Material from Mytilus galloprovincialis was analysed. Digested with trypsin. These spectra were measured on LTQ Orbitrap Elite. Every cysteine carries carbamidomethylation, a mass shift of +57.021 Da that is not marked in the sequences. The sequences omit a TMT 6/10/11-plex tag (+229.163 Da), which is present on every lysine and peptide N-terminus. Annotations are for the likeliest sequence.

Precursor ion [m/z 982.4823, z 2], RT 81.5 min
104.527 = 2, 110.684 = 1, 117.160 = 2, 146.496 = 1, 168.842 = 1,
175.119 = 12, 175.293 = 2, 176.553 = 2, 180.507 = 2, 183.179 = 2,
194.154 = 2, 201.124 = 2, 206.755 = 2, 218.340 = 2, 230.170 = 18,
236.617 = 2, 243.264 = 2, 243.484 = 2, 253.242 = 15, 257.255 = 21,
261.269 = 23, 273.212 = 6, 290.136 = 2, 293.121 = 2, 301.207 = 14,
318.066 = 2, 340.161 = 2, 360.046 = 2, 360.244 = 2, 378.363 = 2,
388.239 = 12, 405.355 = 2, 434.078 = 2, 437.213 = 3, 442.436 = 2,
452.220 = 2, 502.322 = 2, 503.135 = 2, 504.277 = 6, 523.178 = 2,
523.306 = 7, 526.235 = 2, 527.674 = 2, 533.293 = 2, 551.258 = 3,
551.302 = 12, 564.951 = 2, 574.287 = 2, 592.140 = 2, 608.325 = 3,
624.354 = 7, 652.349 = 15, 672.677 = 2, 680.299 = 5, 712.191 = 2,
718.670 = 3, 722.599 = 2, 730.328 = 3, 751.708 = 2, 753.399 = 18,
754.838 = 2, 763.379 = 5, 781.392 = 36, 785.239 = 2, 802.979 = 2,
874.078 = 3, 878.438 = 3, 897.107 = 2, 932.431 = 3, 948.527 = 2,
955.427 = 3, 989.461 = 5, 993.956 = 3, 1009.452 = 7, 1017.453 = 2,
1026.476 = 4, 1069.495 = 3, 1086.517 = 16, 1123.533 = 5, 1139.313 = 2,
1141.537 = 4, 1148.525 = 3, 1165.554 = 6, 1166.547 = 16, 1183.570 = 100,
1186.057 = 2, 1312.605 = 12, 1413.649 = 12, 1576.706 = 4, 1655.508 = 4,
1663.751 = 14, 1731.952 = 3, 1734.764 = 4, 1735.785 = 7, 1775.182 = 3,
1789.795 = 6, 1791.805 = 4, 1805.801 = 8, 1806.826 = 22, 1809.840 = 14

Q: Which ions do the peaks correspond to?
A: 175.119: y_1 +R; 504.277: y_4 +SLE; 932.431: y_8; 989.461: y_9 +G; 1086.517: y_10 +P; 1183.570: y_11 +P; 1312.605: y_12 +E; 1413.649: y_13 +T; 1576.706: y_14 +Y; 1663.751: y_15 +S; 301.207: b_1 +A; 388.239: b_2 +S; 551.302: b_3 +Y; 652.349: b_4 +T; 781.392: b_5 +E; 878.438: b_6 +P; 730.328: y_6-NH3; 1069.495: y_10-NH3; 1165.554: y_11-H2O; 1166.547: y_11-NH3; 533.293: b_3-H2O; 763.379: b_5-H2O; 273.212: a_1; 360.244: a_2; 523.306: a_3; 624.354: a_4; 753.399: a_5; 201.124: internal-SL; 340.161: internal-PGGQ; 437.213: internal-PPGGQ; 551.258: internal-PPGGQN; 230.170: cleaved tag

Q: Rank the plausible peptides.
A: ASYTEPPGGQNESLER [0.99]

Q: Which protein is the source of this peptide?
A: Epidermal growth factor receptor kinase substrate 8 (MGAL_10B049922, A0A8B6GM96), residues 217 to 232.

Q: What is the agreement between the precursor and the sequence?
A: Theoretical m/z = 982.4816, thus error = +0.7 ppm.